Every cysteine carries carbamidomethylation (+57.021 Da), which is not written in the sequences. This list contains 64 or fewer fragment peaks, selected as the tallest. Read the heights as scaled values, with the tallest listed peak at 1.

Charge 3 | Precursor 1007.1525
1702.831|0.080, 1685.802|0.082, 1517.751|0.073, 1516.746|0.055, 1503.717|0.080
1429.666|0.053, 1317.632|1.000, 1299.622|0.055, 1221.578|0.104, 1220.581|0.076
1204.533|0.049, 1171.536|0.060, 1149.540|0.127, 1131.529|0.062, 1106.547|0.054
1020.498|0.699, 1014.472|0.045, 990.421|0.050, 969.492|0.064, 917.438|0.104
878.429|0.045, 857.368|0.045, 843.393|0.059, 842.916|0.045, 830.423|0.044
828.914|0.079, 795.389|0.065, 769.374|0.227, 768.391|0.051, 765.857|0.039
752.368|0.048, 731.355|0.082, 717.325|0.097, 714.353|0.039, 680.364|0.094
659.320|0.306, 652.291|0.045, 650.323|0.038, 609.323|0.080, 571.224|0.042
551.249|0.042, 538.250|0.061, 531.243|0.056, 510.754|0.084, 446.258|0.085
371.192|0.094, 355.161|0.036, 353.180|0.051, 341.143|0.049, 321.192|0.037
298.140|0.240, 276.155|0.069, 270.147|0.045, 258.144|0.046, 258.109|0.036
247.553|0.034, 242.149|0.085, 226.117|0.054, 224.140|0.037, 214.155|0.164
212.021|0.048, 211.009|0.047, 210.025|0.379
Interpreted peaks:
ion	m/z
y2 +EK	276.16
y4 +GL	446.26
y5 +Y	609.32
y6 +A	680.36
y7 +D	795.39
y9 +PQ	1020.50
y9^2	510.75
y10 +E	1149.54
y11 +A	1220.58
y12 +P	1317.63
y12^2	659.32
y13 +W	1503.72
y13^2	752.37
b2 +QL	242.15
b3 +E	371.19
b14	1516.75
b15 +W	1702.83
y2-H2O	258.14
y10-H2O	1131.53
y12-H2O	1299.62
y12-H2O^2	650.32
b2-H2O	224.14
b3-H2O	353.18
b7-H2O	768.39
b7-NH3	769.37
b9-NH3	969.49
b13-H2O^2	714.35
b15-NH3	1685.80
b15-H2O^2	842.92
b15-NH3^2	843.39
a2	214.16
int. PQ	226.12
int. PAE	298.14
int. EPQ	355.16
y11 isotope	1221.58
b14 isotope	1517.75
Sequences that fit: {"QLETTNVSLKESDAWPAEPQDAYGLEK": "90%"}
Formula: C132H203N33O48; Precursor error: -3.4 ppm; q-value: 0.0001; Source protein: GDP-mannose 3,5-epimerase (At5g28840, Q93VR3); Residues: 152-178; Order not fixed by the main ion series: Q1-L2, T4-A14, P19-Q20, G24-L25, E26-K27

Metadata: organism=Arabidopsis thaliana. Proteins were subjected to digestion with trypsin. Tandem mass spectra were obtained on Q Exactive Plus.